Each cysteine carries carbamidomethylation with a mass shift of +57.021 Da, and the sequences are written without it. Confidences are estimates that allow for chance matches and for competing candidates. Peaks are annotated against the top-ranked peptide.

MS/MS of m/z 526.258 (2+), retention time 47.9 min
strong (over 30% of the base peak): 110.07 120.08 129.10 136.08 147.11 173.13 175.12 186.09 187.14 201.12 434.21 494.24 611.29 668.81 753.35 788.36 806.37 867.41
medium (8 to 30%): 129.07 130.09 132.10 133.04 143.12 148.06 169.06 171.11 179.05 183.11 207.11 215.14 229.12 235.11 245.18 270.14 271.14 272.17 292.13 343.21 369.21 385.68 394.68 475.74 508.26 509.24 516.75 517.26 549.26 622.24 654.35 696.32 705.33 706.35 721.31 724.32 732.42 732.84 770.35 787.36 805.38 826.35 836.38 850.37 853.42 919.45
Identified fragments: 120.08 F immonium; 129.07 b2; 175.12 y1; 186.09 b3; 292.13 GFS internal; 549.26 y5; 753.35 y7; 788.36 b9-H2O; 806.37 b9
Top candidate: GAGLGFSSEAR (confidence 99%)
Mods: none
Molecular formula: C44H70N14O16
Explained intensity: 20%
Cleavages seen: 6 of 10
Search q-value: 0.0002
Stretches of unproven order: G1-A2, G5-F6, S7-E9

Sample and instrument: The specimen is from Cricetulus griseus. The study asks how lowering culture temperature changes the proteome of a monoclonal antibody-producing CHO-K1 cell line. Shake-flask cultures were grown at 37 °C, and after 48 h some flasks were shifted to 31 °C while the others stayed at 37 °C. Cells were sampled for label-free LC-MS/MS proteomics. Conditions of this sample: strain: CHO-K1 (monoclonal antibody producing); material: cells; medium: SFM-II; treatment: temperature shift to 31 °C. The sample was digested using trypsin. Instrument and fragmentation method: Orbitrap Eclipse, HCD.